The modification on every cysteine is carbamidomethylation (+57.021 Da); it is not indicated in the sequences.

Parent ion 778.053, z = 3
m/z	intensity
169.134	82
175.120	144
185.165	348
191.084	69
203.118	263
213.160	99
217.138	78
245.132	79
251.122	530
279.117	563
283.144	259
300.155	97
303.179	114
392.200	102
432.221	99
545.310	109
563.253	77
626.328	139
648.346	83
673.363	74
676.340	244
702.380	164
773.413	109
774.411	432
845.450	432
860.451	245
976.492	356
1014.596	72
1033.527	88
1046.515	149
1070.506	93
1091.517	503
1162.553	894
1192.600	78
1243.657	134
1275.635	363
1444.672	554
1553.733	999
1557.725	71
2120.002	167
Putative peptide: LVGPDGVHLPWDGESAGELEVR (very likely)
PTMs: none
Molecular formula: C103H158N28O34
Calculated mass: 2331.1495 Da
Matched intensity: 22%
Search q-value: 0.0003
Protein match: Long-chain-fatty-acid--CoA ligase (SRIMR7_18800, A0ABY3Z6Y0)
Taxon: Streptomyces rimosus
Measured neutral mass: 2331.137 Da
Marked peaks:
169.134	82	?
175.120	144	y1
185.165	348	a2
191.084	69	?
203.118	263	?
213.160	99	b2
217.138	78	?
245.132	79	?
251.122	530	?
279.117	563	?
283.144	259	?
300.155	97	int(GEL)
303.179	114	?
392.200	102	?
432.221	99	?
545.310	109	?
563.253	77	?
626.328	139	?
648.346	83	?
673.363	74	?
676.340	244	?
702.380	164	y6
773.413	109	y7
774.411	432	?
845.450	432	?
860.451	245	y8
976.492	356	?
1014.596	72	?
1033.527	88	?
1046.515	149	y10
1070.506	93	?
1091.517	503	?
1162.553	894	?
1192.600	78	?
1243.657	134	?
1275.635	363	?
1444.672	554	y13
1553.733	999	?
1557.725	71	?
2120.002	167	y20

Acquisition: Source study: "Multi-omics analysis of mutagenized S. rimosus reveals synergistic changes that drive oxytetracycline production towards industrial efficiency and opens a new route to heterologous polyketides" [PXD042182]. The origin of the sample is Streptomyces rimosus subsp. rimosus. Recorded for this sample: material: cells. Protease used: trypsin. Tandem mass spectra were obtained on Q Exactive HF. Charge deconvolution was applied to those fragments whose charge was readable.